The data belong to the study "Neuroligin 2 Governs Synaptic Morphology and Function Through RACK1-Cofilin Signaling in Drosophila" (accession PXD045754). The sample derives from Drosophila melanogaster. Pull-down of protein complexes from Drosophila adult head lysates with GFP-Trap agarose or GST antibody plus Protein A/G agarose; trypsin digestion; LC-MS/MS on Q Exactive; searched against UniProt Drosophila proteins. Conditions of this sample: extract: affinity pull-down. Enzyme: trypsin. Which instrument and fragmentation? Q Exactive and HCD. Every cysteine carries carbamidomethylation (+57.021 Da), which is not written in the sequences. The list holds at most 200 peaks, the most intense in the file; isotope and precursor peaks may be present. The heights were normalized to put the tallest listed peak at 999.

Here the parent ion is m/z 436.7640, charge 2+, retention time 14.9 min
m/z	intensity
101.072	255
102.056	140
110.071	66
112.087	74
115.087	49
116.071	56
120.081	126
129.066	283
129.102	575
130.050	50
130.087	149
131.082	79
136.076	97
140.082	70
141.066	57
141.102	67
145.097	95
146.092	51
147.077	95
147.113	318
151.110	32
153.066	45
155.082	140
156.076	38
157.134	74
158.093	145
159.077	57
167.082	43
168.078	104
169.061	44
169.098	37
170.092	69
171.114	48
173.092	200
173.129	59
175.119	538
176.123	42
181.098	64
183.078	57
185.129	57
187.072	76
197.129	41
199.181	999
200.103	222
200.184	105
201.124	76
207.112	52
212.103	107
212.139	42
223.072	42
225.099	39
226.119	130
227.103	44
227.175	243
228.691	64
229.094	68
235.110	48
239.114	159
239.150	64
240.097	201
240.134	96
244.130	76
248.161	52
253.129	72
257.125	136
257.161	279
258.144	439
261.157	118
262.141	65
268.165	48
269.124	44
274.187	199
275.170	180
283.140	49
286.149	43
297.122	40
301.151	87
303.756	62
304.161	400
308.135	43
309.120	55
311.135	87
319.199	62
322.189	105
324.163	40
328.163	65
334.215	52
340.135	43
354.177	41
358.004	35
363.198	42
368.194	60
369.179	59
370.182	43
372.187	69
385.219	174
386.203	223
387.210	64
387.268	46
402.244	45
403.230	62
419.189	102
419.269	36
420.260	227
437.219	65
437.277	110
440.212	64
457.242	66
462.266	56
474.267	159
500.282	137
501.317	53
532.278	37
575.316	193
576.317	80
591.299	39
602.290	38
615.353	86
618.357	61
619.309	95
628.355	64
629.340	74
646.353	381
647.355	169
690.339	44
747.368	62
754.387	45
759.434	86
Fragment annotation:
* 101.072 = imm Q
* 129.102 = y1-H2O+
* 130.087 = y1-NH3+
* 147.113 = y1+
* 199.181 = a2+
* 200.184 = a2+ M+1
* 226.119 = internal ATA-H2O
* 227.175 = b2+
* 244.130 = internal ATA
* 257.161 = y2-H2O+
* 258.144 = y2-NH3+
* 275.170 = y2+
* 283.140 = internal TAQ-H2O
* 301.151 = internal TAQ
* 328.163 = internal AQQ
* 372.187 = internal ATAQ
* 385.219 = y3-H2O+
* 386.203 = y3-NH3+
* 387.210 = y3-NH3+ M+1
* 403.230 = y3+
* 457.242 = y4-NH3+
* 474.267 = y4+
* 575.316 = y5+
* 576.317 = y5+ M+1
* 646.353 = y6+
* 647.355 = y6+ M+1
* 759.434 = y7+
Interpretation: ILATAQQK
Confidence in the match: near certain
Next best: none close
Modifications: none
Precursor error: +0.8 ppm
Explained intensity: 40%
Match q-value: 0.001
Neutral mass: 871.513 Da
Residues the ladder does not order: none